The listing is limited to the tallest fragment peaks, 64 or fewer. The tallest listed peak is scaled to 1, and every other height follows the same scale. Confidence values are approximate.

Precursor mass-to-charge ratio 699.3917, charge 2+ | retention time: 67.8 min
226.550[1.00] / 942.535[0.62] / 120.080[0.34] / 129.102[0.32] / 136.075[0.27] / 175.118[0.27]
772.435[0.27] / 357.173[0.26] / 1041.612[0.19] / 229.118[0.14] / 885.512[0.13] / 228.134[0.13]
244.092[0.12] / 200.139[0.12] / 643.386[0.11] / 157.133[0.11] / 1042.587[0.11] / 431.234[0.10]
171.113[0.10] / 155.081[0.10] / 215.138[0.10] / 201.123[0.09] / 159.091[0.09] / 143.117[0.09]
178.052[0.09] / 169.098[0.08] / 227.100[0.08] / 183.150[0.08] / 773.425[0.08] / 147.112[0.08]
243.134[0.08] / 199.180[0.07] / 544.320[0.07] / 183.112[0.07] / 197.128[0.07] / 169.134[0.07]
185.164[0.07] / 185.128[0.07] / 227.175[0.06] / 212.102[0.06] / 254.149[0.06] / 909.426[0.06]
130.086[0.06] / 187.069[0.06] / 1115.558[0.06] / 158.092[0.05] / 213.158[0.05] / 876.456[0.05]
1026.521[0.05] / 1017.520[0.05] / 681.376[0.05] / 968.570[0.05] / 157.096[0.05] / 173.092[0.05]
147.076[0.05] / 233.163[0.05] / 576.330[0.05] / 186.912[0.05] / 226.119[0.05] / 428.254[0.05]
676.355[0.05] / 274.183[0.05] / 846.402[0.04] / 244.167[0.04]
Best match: LDQVGLEVLGQAR [firm, 99%]
Chemical formula: C60H104N18O20 | Order not fixed by the main ion series: L1-D2, G10-A12
Assignments: 175.118 y1, 431.234 y4, 544.320 y5, 643.386 y6, 772.435 y7, 885.512 y8, 942.535 y9, 1041.612 y10, 229.118 b2, 357.173 b3, 158.092 y1-NH3, 576.330 y11-H2O++, 201.123 a2

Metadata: Recorded for this sample: material: tomb wall material. The proteins underwent trypsin digestion. Instrument for these spectra: Orbitrap Exploris 480.